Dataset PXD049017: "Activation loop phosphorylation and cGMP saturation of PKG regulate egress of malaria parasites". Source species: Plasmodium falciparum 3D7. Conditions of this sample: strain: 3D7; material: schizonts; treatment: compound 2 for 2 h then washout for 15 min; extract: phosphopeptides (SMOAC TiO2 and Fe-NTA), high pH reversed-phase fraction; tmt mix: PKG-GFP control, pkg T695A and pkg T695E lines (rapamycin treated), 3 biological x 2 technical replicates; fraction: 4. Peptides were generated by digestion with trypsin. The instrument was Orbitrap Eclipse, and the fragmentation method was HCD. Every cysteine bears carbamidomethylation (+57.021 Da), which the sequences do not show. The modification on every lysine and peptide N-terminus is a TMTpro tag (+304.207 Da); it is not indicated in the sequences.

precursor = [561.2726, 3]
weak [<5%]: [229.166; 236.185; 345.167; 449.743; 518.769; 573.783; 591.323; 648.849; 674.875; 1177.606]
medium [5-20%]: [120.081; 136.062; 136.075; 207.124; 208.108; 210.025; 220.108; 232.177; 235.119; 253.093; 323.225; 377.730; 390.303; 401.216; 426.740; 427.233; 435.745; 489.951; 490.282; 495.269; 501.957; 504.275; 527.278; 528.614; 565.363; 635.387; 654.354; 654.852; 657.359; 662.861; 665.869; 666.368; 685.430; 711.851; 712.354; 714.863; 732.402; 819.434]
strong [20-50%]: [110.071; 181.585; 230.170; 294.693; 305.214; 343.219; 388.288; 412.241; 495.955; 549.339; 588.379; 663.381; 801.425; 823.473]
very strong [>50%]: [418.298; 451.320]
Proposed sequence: IMNS[Phospho]S[Phospho]PHK
Match probability: 99%
PTMs: phosphorylation on S4 and phosphorylation on S5
Molecular formula: C54[13C]14H116N14[15N]4O24P2S
Precursor error: +0.2 ppm
Bonds covered: 6 of 7
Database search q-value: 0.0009
Protein match: SNF2 helicase, putative (PF3D7_0624600, C6KT82)
Position in protein: 1787-1794
Species: Plasmodium falciparum
Neutral mass: 1680.796 Da
Order not shown by the fragments: none
Peak labels:
451.320 → y(1)
418.298 → b(1)
305.214 → intact tag
549.339 → b(2)
588.379 → y(2)
294.693 → y(2)^2
663.381 → b(3)
110.071 → imm. H
343.219 → y(3)^2
390.303 → a(1)
685.430 → y(3)
377.730 → y(4)-H3PO4^2
635.387 → a(3)
528.614 → prec-H3PO4^3
732.402 → b(4)-H3PO4